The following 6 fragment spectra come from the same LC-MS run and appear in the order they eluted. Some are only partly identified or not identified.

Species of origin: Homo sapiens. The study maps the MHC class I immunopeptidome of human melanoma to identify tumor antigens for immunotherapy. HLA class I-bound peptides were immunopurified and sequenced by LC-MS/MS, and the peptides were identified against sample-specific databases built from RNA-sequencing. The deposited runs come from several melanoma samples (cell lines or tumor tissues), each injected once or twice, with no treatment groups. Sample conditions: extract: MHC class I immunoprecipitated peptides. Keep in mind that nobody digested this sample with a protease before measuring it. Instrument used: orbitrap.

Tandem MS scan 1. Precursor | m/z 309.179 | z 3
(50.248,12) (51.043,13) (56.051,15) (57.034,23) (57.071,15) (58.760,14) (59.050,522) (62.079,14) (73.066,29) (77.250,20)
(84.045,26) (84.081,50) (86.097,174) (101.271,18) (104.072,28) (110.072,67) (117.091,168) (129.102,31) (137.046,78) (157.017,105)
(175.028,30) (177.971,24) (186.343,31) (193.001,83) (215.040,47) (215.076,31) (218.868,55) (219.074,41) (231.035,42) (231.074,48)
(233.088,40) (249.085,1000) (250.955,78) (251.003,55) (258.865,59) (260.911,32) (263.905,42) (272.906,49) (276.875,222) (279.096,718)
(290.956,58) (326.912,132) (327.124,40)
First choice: not identified

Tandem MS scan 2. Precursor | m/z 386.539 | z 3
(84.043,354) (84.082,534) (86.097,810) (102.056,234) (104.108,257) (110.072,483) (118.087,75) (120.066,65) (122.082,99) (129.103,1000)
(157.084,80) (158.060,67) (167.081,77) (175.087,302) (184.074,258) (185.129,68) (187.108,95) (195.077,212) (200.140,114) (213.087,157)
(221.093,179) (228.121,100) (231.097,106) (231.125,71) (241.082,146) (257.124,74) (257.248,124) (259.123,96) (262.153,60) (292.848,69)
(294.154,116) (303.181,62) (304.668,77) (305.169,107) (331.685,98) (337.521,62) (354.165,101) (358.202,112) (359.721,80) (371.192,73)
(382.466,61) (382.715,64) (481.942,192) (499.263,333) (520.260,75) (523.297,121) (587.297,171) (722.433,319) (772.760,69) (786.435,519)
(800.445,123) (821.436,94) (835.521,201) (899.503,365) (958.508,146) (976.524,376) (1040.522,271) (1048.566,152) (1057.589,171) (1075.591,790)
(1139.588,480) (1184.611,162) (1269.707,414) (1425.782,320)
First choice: EELAKHGM(+15.99)KV, 90%
Fragment ions: Imm-K-NH3 (84.08), Imm-L/I (86.10), a1 (102.06), Imm-H (110.07), y1 (118.09), a2 (231.10), b2-H2O (241.08), y5-CH4SO^2+ (262.15), y5^2+ (294.15), b3-H2O (354.17), y6^2+ (358.20), y5-CH4SO (523.30), y5 (587.30), y7-CH4SO (722.43), y7 (786.44), y8-CH4SO (835.52), b9-CH4SO (976.52), b9 (1040.52)

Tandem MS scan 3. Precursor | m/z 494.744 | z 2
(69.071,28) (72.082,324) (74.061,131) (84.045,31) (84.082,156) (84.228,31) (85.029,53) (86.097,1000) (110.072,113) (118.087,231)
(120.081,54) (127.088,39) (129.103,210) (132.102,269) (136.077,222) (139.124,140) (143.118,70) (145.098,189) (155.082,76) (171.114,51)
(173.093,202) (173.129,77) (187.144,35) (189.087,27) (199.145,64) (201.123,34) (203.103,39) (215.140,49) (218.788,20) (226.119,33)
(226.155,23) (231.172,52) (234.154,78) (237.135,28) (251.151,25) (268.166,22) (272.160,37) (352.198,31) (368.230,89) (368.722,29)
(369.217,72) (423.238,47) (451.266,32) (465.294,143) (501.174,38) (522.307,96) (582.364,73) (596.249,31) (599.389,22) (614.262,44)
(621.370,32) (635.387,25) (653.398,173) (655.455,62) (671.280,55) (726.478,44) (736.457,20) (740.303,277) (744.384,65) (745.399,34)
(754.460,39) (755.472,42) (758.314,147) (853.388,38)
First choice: M(+15.99)EHSIGSIV, 90%
Fragment ions: Imm-V (72.08), Imm-E-H2O (84.05), Imm-L/I (86.10), Imm-H (110.07), y1 (118.09), y2 (231.17), b4 (501.17), b5-H2O (596.25), b5 (614.26), b6 (671.28), b7-H2O (740.30), b7 (758.31), b8-H2O (853.39)

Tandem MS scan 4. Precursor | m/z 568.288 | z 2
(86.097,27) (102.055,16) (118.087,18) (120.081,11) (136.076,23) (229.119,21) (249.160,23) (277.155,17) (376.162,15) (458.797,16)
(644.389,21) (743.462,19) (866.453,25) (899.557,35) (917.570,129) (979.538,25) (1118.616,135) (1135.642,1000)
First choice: YLLEGQNAEV, 60% / none of these, 40%
Fragment ions: Imm-L/I (86.10), Imm-E (102.06), y1 (118.09), Imm-Y (136.08), y2-H2O (229.12), a2 (249.16), b2 (277.16)

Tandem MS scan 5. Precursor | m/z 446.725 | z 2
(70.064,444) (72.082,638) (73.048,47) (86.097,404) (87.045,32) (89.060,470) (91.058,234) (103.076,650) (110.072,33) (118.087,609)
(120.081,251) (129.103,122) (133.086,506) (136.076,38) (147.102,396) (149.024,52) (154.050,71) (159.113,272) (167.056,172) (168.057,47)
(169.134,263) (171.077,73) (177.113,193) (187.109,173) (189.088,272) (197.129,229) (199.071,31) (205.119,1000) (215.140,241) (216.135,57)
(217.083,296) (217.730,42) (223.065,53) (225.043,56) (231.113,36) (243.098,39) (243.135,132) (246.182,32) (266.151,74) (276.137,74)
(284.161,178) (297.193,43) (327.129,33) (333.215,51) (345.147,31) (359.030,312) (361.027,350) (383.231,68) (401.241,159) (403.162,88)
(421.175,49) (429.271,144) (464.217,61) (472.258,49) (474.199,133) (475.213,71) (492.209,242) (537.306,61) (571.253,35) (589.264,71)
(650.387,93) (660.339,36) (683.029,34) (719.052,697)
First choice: SEFGAPVSV, 95%
Fragment ions: Imm-P (70.06), Imm-V (72.08), y1 (118.09), Imm-F (120.08), y2-H2O (187.11), a2 (189.09), b2-H2O (199.07), y2 (205.12), b2 (217.08), int PVS-H2O (266.15), int FGA (276.14), int PVS (284.16), y4-H2O (383.23), y4 (401.24), b4-H2O (403.16), b4 (421.18), a5 (464.22), b5-H2O (474.20), b5 (492.21), b6-H2O (571.25), b6 (589.26)

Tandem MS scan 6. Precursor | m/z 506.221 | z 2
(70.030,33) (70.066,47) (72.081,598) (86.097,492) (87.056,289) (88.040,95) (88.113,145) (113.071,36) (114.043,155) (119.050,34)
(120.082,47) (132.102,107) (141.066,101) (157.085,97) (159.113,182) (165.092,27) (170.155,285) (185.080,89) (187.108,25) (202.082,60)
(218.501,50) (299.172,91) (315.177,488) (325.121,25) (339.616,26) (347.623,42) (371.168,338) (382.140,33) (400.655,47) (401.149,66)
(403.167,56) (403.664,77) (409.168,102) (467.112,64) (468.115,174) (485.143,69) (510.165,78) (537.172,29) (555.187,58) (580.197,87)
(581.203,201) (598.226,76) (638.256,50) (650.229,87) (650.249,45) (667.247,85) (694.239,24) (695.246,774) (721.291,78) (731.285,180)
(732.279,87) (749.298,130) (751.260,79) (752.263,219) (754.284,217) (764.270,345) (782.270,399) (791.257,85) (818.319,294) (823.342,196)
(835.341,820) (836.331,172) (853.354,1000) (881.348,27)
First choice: no reliable match